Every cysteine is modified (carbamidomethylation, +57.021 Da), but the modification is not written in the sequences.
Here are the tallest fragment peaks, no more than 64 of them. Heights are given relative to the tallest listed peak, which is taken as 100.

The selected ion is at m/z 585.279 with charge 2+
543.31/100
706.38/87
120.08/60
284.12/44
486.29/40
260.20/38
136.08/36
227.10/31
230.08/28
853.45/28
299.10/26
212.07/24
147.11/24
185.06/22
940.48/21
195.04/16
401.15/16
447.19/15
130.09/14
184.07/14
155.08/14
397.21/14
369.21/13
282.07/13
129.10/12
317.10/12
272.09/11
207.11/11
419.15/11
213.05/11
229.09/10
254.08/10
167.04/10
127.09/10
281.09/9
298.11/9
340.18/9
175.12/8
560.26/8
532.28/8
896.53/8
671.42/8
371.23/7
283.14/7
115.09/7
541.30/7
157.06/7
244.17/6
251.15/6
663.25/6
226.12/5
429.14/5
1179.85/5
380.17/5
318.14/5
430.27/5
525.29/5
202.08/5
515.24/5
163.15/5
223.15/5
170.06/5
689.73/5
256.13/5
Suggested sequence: N(deam)NSFYGPELK (about even, 50%); alternatively NN(deam)SFYGPELK (about even, 50%)
The doubt is over which residue is modified.
Taxon: Homo sapiens
Neutral mass: 1168.543 Da
Peaks accounted for under the best match: 543.31 -> y5 | 706.38 -> y6 | 120.08 -> imm(F) | 284.12 -> int. GPE | 486.29 -> y4 | 260.20 -> y2 | 136.08 -> imm(Y) | 227.10 -> int. PE | 230.08 -> b2 | 853.45 -> y7 | 299.10 -> b3-H2O | 212.07 -> b2-H2O | 147.11 -> y1 | 940.48 -> y8 | 447.19 -> int. YGPE | 130.09 -> y1-NH3 | 155.08 -> int. GP | 397.21 -> int. GPEL | 129.10 -> y1-H2O | 213.05 -> b2-NH3 | 127.09 -> int. GP-CO | 340.18 -> int. PEL | 371.23 -> y3-H2O | 318.14 -> int. YGP

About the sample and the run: The sample was obtained from Homo sapiens. The enzyme used for digestion was trypsin. The fragments were produced by HCD.